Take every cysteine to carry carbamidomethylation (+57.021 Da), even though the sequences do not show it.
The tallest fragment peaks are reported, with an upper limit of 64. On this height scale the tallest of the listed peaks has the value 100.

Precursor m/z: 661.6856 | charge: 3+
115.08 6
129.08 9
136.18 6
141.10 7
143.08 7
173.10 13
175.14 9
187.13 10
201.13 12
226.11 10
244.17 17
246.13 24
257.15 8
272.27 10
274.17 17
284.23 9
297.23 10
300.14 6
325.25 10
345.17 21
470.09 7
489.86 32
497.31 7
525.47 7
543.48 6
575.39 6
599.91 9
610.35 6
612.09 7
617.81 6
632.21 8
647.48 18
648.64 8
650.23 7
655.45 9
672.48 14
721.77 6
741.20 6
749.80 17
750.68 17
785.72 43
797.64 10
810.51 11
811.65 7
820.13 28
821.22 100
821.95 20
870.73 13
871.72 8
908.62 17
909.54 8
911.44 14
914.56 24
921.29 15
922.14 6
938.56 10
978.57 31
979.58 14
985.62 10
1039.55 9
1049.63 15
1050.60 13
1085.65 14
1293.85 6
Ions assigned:
175.14  y1
497.31  y4
610.35  y5
810.51  y7
938.56  y8
470.09  y8 2+
1085.65  y9
543.48  y9 2+
599.91  y10 2+
721.77  y12 2+
749.80  y13 2+
785.72  y14 2+
821.22  y15 2+
870.73  y16 2+
921.29  y17 2+
143.08  b2
244.17  b3
226.11  b3-H2O
325.25  b4-H2O
115.08  a2
811.65  y7 13C
First choice: AATVAAGNELFKEALGHQR
ID confidence: confident
Modified residues: none | Formula: C86H139N27O27 | Mass error: +0.8 ppm | Explained intensity: 38% | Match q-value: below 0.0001 | Taxon: Toxoplasma gondii | Precursor neutral mass: 1982.035 Da

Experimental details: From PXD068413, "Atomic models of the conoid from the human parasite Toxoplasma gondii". The sample was sourced from Toxoplasma gondii. The peptides come from proteins digested with trypsin. Note that the instrument was Orbitrap Eclipse. Fragment tolerance: 0.5 m/z.